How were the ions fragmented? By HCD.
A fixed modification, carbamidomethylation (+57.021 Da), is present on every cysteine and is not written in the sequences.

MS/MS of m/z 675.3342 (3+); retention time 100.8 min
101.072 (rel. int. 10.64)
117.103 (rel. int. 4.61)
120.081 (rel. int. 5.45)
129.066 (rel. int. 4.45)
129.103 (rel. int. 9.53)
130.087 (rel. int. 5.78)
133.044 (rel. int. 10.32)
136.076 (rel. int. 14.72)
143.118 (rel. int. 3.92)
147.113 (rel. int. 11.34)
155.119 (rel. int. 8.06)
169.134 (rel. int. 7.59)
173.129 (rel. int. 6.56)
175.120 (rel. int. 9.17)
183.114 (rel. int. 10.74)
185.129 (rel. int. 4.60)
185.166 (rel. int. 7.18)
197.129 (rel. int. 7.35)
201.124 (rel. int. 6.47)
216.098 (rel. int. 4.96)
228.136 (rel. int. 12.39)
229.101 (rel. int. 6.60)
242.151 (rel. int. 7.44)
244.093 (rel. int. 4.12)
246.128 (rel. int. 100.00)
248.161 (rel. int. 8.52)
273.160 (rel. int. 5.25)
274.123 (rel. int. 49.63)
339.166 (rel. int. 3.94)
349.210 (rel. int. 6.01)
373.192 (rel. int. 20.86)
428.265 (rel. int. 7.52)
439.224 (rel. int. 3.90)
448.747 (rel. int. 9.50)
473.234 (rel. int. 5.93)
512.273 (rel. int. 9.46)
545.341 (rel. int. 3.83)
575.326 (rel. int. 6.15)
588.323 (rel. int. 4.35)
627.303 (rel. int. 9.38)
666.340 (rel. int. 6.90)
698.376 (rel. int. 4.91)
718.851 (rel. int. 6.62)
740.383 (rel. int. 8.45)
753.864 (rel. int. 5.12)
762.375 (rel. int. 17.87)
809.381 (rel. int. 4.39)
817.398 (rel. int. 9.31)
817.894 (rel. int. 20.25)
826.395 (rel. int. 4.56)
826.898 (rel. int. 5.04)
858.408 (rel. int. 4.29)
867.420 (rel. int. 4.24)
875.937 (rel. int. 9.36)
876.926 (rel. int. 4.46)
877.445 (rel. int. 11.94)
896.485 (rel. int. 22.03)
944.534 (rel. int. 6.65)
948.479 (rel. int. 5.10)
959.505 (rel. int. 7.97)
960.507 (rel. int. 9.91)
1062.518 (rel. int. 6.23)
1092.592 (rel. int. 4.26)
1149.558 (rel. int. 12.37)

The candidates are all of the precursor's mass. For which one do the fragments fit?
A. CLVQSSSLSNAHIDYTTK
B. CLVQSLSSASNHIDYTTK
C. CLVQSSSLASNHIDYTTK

Result: A, CLVQSSSLSNAHIDYTTK. Matching b and y ions: 17 for A, 15 for B and 15 for C.

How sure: 99%
Peaks accounted for: 246.13 a2, 274.12 b2, 373.19 b3, 817.89 y15-NH3++, 762.38 y14++, 136.08 immonium Y, 228.14 internal VQ, 1149.56 y10, 877.45 y7, 147.11 y1, 183.11 internal SL-H2O, 101.07 immonium Q, 133.04 a1, 129.10 y1-H2O, 512.27 y4, 627.30 y5, 875.94 y16++, 817.40 y15-H2O++, 248.16 y2, 740.38 y6, 666.34 y12-H2O++, 718.85 y13++, 173.13 internal SL-CO, 201.12 internal SL, 1062.52 y9, 349.21 y3, 130.09 y1-NH3, 753.86 y14-NH3++, 948.48 y8, 826.90 y15++ 13C, 216.10 internal QS, 826.40 y15++, 858.41 b8-NH3, 867.42 y16-NH3++, 439.22 y7++